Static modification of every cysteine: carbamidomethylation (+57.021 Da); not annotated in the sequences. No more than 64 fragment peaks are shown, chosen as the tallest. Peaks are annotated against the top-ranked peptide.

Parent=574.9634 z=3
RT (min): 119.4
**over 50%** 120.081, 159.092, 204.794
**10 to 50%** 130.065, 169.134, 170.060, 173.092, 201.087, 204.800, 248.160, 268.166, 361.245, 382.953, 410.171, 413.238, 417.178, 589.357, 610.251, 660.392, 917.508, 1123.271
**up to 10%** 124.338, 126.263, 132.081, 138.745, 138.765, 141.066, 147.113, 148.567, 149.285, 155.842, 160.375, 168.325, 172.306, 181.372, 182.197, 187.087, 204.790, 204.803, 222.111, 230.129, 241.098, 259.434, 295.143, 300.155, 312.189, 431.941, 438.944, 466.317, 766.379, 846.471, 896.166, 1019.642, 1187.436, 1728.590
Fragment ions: 147.113 y1 +K, 248.160 y2 +T, 361.245 y3 +L, 589.357 y5 +DL, 660.392 y6 +A, 846.471 y7 +W, 917.508 y8 +A, 201.087 b2 +AE, 610.251 b5 +FFD, 173.092 a2, 268.166 internal PVA, 295.143 internal FF, 300.155 internal ADL, 410.171 internal FFD, 413.238 internal ADLL, 120.081 imm. F, 159.092 imm. W
First choice: AEFFDPVAWADLLTK
Posterior probability: 99%
Mods: none
Elemental formula: C83H119N17O23
Error: +1.1 ppm
Explained intensity: 50%
Cleavages seen: 9 of 14
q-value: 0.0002
Observed mass: 1721.868 Da
Order not fixed by the main ion series: A1-E2, F3-D5, P6-V7, D11-L12

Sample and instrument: Protein cleavage by trypsin. These spectra were measured on Q Exactive.